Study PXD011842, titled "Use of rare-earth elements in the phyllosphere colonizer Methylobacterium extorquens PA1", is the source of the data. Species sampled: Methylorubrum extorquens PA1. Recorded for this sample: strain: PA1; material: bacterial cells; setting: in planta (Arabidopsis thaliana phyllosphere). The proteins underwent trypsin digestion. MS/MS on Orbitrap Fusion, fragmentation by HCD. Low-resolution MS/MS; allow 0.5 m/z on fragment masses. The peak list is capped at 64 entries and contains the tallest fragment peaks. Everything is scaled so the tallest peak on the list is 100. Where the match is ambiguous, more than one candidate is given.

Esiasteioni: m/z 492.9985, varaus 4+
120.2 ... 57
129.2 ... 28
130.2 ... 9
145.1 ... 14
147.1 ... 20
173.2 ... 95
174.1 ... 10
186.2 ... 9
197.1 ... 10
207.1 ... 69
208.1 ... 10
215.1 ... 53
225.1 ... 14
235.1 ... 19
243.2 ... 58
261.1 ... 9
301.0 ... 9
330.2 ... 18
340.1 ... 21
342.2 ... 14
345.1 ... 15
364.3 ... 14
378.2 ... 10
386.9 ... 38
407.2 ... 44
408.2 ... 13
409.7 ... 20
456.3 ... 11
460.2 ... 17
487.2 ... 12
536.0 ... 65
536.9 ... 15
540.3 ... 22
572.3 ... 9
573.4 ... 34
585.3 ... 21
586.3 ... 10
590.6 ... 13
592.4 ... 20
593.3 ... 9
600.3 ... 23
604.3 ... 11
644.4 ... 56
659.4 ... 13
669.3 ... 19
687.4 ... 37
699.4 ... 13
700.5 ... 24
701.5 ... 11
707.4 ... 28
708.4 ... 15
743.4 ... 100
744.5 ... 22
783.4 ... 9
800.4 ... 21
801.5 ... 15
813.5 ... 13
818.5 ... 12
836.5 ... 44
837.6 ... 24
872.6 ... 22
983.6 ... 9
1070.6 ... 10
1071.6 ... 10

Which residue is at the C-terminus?
Lysine (K)

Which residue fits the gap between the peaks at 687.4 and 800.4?
Gap of 113.0 observed, consistent with residue mass 113.1 for leucine or isoleucine (L/I).

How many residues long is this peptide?
It has 17 residues.

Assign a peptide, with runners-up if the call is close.
SISHDFLVSFEDGKPYK (almost certain, 99%)

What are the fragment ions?
147.1 y1 | 407.2 y3 | 592.4 y5 | 707.4 y6 | 836.5 y7 | 983.6 y8 | 1070.6 y9 | 536.0 y9(2+) | 585.3 y10(2+) | 590.6 y15(3+) | 540.3 b5 | 687.4 b6 | 800.4 b7 | 129.2 y1-H2O | 818.5 y7-H2O | 669.3 b6-H2O | 173.2 a2 | 120.2 imm. F | 408.2 y3 isotope | 593.3 y5 isotope | 708.4 y6 isotope | 837.6 y7 isotope

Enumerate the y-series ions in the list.
y1, y3, y5, y6, y7, y8, y9, y10 and y15.

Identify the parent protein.
MucR family transcriptional regulator (BK022_13620, A0A1S1P548), residues 72 to 88.

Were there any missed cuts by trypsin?
It has none.

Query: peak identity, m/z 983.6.
The peak at m/z 983.6 is assigned to y8, which represents the last 8 residues (FEDGKPYK), charge 1+.